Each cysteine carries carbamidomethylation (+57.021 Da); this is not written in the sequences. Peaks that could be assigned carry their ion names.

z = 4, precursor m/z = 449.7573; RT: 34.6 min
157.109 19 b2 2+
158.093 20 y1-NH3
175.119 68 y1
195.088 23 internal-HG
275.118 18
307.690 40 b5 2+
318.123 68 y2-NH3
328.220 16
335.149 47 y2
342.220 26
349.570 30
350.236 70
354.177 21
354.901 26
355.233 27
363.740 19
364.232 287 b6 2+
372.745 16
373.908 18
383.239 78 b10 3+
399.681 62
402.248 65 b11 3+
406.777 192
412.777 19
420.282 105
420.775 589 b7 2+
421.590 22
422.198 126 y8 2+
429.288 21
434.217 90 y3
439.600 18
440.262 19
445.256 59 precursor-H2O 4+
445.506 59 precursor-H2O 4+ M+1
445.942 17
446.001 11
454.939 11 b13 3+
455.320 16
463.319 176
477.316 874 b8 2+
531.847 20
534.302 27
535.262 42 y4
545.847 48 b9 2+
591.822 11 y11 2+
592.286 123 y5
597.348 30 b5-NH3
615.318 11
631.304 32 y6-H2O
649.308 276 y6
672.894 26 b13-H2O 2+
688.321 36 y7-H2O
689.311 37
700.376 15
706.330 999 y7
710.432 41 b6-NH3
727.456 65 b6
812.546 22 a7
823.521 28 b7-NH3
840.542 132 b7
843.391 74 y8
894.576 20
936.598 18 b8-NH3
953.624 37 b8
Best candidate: RRLSTLILHGGGTVCR
Confidence: 99%
Not ruled out: none in contention
Elemental formula: C75H134N28O21S
Intensity explained: 81%
Protein: Telomeric repeat-binding factor 2-interacting protein 1 (TERF2IP, Q9NYB0)
Position in protein: 40-55
Protein's organism: Homo sapiens
Neutral mass: 1795.000 Da

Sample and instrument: Organism(s): Homo sapiens. Recorded for this sample: strain: U2OS; treatment: untreated; time: 0 h; extract: His10-SUMO-2 conjugate purification (denaturing). Proteolysis was carried out with trypsin. The experiment used HCD for fragmentation.